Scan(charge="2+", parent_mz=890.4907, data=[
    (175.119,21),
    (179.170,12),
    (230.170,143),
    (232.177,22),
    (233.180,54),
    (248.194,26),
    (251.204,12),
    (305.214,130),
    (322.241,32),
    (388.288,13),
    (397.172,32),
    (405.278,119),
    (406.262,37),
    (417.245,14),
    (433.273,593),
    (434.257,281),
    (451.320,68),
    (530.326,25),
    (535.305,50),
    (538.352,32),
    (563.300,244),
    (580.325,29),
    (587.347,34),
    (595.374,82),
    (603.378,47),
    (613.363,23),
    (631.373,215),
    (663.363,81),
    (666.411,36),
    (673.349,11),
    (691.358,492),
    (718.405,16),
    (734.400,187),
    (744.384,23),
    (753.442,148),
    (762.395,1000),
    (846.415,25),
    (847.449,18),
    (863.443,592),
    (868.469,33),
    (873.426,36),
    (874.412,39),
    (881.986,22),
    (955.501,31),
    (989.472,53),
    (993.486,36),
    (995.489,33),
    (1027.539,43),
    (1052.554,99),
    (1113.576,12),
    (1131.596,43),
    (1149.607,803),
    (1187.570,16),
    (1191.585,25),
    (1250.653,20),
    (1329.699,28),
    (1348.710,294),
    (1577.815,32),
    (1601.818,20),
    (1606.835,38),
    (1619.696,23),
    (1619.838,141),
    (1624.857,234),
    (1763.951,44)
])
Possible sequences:
- [+304.2071]-QPTPPSDSAGSK[+304.2071], high, 99%
Molecular formula: C64[13C]14H128N16[15N]4O26
Calculated monoisotopic mass: 1778.9660 Da
Precursor error: +0.5 ppm
Matched intensity: 37%
Bonds covered: 11 of 11
Source protein: Kinectin isoform X1 (KTN1, A0A9F2NVD8)
Residues: 151-162
Protein's organism: Python bivittatus
Precursor neutral mass: 1778.967 Da
Residues whose order the peaks leave open: none
Assigned peaks:
305.21: whole tag
397.17: internal PPSD
405.28: a1
433.27: b1
451.32: y1
530.33: b2
538.35: y2
595.37: y3
603.38: a3
613.36: b3-H2O
631.37: b3
666.41: y4
753.44: y5
868.47: y6
955.50: y7
1027.54: b7
1052.55: y8
1131.60: y9-H2O
1149.61: y9
1250.65: y10
1329.70: y11-H2O

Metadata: Organism of origin: Python bivittatus. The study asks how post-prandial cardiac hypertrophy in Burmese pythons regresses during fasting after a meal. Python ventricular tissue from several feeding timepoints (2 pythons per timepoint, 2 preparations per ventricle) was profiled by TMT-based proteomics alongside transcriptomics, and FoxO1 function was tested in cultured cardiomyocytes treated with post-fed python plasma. Recorded for this sample: material: heart ventricle tissue; mixed: pooled feeding timepoints (TMT multiplex). Protease: trypsin. Source instrument: Q Exactive HF-X. Multiply charged fragments may be listed at their singly charged m/z, since the data were charge-deconvoluted.